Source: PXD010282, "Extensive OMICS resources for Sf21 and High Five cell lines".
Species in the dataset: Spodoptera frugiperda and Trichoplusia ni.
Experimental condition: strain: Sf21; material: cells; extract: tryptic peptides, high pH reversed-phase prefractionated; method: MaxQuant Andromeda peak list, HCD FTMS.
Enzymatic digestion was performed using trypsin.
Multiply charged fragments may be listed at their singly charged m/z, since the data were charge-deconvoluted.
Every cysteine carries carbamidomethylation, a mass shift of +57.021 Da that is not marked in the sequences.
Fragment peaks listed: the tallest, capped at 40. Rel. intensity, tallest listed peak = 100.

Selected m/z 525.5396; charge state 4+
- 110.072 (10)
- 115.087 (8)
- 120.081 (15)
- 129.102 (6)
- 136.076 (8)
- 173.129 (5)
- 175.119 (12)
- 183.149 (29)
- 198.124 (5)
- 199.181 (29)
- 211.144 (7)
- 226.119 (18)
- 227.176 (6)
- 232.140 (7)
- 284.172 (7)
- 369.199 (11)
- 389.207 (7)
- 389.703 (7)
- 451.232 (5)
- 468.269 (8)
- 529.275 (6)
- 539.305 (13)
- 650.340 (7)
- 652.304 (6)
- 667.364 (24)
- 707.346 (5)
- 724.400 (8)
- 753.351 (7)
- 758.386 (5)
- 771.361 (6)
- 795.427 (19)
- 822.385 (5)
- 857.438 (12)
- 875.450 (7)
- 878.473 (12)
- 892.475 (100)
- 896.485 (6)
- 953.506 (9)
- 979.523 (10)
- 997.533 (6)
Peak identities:
- y1, 175.119
- y2, 232.140
- y3, 369.199
- y4, 468.269
- y5, 539.305
- y6, 667.364
- y8, 892.475
- b2, 227.176
- b6, 724.400
- b8, 896.485
- b9, 997.533
- y6-NH3, 650.340
- y8-NH3, 875.450
- b8-H2O, 878.473
- b9-H2O, 979.523
- a2, 199.181
- int(PI-CO), 183.149
- int(PQ-CO), 198.124
- int(PI), 211.144
- int(PQ), 226.119
- H immonium, 110.072
Rank 1: LIDRPEATTPIPQQAVHGR (very high)
Formula: C91H151N29O28 | Explained intensity: 70% | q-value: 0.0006 | Order not fixed by the main ion series: D3-E6, A7-T8, P10-I11, P12-Q13